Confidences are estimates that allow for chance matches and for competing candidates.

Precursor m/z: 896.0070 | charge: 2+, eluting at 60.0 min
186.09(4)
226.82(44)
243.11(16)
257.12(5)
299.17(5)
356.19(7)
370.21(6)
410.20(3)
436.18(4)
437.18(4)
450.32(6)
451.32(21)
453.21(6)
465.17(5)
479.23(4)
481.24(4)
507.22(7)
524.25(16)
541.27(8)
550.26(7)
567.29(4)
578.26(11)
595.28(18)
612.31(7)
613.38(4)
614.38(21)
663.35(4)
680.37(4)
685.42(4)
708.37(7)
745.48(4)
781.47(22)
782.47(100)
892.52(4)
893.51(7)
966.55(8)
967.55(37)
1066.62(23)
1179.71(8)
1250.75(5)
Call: NGALNAAIVGQPAYK[+304.2071]
Conf.: 0.98
Could also be: none close
Mods: a TMTpro tag on K15; Molecular formula: C74[13C]7H132N20[15N]2O23; Theoretical neutral mass: 1790.0011 Da; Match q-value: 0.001; Order taken from the database: N1-A3, N5-A6, G10-Q11
Peaks accounted for: 782.47 -> y4; 967.55 -> y6; 1066.62 -> y7; 451.32 -> y1; 614.38 -> y2; 595.28 -> b7-NH3; 524.25 -> b6-NH3; 243.11 -> b3; 1179.71 -> y8; 541.27 -> b6; 708.37 -> b8-NH3; 612.31 -> b7; 356.19 -> b4; 893.51 -> y5-NH3; 453.21 -> b5-NH3; 370.21 -> ALNA internal; 1250.75 -> y9; 257.12 -> NAA internal; 299.17 -> ALN internal; 186.09 -> NA internal; 685.42 -> y3

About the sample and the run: Proteolytic enzyme: trypsin. Instrument | Orbitrap Fusion Lumos.